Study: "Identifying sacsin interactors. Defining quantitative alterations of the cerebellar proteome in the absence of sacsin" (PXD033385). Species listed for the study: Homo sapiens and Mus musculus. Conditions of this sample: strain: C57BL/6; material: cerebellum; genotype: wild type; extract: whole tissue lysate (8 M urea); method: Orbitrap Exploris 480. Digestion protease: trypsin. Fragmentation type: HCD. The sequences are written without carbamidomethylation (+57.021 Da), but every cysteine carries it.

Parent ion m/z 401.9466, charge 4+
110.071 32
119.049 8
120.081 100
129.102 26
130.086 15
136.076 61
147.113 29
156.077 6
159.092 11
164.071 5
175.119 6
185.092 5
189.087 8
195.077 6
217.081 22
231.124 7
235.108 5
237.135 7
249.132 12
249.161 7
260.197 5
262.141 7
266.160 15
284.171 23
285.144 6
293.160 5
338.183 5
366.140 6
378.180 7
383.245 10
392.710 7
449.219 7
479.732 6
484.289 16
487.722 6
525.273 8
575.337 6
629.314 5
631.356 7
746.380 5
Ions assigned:
147.11: y1 +K
284.17: y2 +H
383.25: y3 +V
484.29: y4 +T
631.36: y5 +F
746.38: y6 +D
629.31: b5
487.72: b8^2 +ETD
129.10: y1-H2O
130.09: y1-NH3
266.16: y2-H2O
479.73: y8-H2O^2
189.09: TD-CO internal
217.08: TD internal
237.14: VH internal
338.18: TVH internal
110.07: imm H
120.08: imm F
Sequences that fit:
* KH(ox)EAFETDFTVHK, 0.50